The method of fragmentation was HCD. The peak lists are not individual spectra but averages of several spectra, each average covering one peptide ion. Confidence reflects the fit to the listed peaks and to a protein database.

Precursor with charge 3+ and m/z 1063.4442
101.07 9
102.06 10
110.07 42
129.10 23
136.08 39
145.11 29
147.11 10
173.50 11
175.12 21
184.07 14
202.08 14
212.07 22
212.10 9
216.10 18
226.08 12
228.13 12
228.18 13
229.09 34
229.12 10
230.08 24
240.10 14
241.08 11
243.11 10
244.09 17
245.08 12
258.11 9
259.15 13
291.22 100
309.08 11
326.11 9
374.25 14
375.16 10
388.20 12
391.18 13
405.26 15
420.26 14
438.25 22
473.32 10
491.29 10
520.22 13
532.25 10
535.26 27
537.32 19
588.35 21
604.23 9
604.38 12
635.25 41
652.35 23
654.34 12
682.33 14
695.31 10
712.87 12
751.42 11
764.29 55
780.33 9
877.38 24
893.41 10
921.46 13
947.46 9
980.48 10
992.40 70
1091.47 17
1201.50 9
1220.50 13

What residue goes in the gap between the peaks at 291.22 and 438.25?
Peak-to-peak difference 147.03; matches methionine (M) with oxidation, residue mass 147.04.

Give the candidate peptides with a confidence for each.
[+144.1021]-MDEDEIDVEQENNNDNC[+57.0215]NDVDVM[+15.9949]K[+144.1021] (confidence 0.99)

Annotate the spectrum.
291.22: y1 +K[+144.1021]; 438.25: y2 +M[+15.9949]; 537.32: y3 +V; 652.35: y4 +D; 751.42: y5 +V; 980.48: y7 +ND; 391.18: b2 +[+144.1021]-MD; 520.22: b3 +E; 635.25: b4 +D; 764.29: b5 +E; 877.38: b6 +I; 992.40: b7 +D; 1091.47: b8 +V; 1220.50: b9 +E; 374.25: y2-CH4SO; 473.32: y3-CH4SO; 588.35: y4-CH4SO; 101.07: Q immonium; 102.06: E immonium; 145.11: intact tag

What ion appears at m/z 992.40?
The ion at m/z 992.40 is b7, corresponding to the first 7 residues (MDEDEID), charge 1+.

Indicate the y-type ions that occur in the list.
y1, y2, y3, y4, y5 and y7.